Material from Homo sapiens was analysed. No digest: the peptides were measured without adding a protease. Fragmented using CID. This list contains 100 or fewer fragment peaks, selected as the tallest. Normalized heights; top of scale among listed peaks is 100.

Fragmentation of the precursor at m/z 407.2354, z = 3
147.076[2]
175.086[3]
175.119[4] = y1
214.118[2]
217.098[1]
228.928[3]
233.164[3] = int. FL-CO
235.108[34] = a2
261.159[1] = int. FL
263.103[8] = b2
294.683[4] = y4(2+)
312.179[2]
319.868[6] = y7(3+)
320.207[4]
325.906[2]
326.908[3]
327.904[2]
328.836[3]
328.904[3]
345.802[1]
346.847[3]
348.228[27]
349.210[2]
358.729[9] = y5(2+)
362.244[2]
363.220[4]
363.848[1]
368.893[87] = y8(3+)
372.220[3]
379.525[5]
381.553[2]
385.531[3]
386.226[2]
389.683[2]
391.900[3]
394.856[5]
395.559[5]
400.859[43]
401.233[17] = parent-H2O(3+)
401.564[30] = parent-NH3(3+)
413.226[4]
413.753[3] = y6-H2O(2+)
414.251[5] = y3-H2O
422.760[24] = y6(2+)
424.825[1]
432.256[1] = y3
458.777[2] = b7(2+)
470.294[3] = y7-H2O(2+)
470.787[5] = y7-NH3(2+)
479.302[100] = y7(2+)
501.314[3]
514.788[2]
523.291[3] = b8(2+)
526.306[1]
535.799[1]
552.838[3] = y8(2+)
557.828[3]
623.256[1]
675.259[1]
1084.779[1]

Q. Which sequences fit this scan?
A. DFLQKRKER, 99%